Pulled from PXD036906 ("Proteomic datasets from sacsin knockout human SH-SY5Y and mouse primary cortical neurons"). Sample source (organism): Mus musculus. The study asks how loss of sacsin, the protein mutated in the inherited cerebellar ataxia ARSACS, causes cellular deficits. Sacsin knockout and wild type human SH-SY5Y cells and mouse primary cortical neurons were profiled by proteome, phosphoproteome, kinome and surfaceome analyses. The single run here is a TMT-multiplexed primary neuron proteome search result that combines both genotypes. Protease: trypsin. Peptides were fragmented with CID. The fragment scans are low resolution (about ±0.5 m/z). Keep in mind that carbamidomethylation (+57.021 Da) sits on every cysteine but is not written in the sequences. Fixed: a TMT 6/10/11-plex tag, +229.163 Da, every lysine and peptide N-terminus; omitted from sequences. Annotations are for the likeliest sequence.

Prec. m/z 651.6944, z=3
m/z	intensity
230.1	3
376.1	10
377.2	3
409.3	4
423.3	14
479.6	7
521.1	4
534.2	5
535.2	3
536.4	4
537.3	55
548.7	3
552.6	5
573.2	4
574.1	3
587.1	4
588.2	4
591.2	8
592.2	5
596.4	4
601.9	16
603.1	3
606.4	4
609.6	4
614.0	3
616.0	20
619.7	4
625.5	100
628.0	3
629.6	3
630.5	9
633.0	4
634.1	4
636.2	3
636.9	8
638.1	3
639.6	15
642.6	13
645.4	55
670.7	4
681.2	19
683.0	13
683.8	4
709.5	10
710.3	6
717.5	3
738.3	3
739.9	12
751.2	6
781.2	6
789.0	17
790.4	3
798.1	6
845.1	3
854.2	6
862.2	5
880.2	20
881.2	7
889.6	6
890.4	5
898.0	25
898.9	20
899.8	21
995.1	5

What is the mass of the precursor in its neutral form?
1952.061 Da = 3 × (m/z − 1.00728).

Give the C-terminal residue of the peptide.
R (arginine).

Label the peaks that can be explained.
[(376.1, "y6^2"), (423.3, "b3^2"), (537.3, "b5^2"), (601.9, "b6^2"), (739.9, "b8^2"), (789.0, "y11-18^2"), (798.1, "y11^2")]

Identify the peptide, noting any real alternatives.
- EKEIDEYITQAR: 0.99